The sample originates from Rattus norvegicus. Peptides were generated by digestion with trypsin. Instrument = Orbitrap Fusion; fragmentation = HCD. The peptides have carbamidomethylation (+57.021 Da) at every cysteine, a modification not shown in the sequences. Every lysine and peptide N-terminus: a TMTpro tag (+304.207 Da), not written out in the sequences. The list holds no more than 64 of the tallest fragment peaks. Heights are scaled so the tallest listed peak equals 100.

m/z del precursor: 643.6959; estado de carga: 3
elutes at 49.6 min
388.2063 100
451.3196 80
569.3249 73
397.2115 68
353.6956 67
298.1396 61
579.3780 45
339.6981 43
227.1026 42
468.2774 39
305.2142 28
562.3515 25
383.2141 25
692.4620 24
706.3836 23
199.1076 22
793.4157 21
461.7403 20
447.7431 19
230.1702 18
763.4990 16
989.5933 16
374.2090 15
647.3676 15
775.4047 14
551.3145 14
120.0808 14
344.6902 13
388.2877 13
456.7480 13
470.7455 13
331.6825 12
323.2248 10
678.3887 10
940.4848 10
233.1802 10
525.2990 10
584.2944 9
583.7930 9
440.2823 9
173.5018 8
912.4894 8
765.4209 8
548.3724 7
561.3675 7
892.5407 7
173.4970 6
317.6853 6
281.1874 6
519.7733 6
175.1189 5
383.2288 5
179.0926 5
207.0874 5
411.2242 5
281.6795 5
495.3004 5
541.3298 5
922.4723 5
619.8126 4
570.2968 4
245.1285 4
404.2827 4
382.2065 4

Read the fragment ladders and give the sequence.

A neutral mass of 1928.066 Da follows from the precursor at m/z 643.6959 with charge 3+.

Start at 19.018 (water plus a proton) and follow the y series from the C-terminus:
y1 451.3196: +432.3018 = K(+304.21)
y2 579.3780: +128.0584 = Q
y3 692.4620: +113.0840 = L/I
y4 763.4990: +71.0370 = A
y5 892.5407: +129.0417 = E
y6 989.5933: +97.0526 = P
Taking the last y ion from MH+ leaves 939.48 = an unresolved gap

b ions read from the N-terminal end; the starting point is a proton (1.007):
b1 468.2774: +467.2701 = Y with the terminal +304.21
b2 569.3249: +101.0475 = T
b3 706.3836: +137.0587 = H
b4 793.4157: +87.0321 = S
b5 940.4848: +147.0691 = F

matched_peptide = YTHSFPEALQK; calculated_mass = 1928.065 Da. These steps cannot tell L from I.

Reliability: very high
Assigned peaks: 451.3196 y1; 579.3780 y2; 692.4620 y3; 763.4990 y4; 892.5407 y5; 989.5933 y6; 495.3004 y6^2+; 468.2774 b1; 569.3249 b2; 706.3836 b3; 353.6956 b3^2+; 793.4157 b4; 397.2115 b4^2+; 940.4848 b5; 470.7455 b5^2+; 583.7930 b7^2+; 561.3675 y2-H2O; 562.3515 y2-NH3; 281.6795 y2-NH3^2+; 551.3145 b2-H2O; 344.6902 b3-H2O^2+; 775.4047 b4-H2O; 388.2063 b4-H2O^2+; 922.4723 b5-H2O; 461.7403 b5-H2O^2+; 440.2823 a1; 541.3298 a2; 678.3887 a3; 765.4209 a4; 912.4894 a5; 199.1076 internal PE-CO; 227.1026 internal PE; 245.1285 internal FP; 298.1396 internal PEA; 411.2242 internal PEAL; 120.0808 F immonium; 305.2142 whole tag; 584.2944 b7^2+ isotope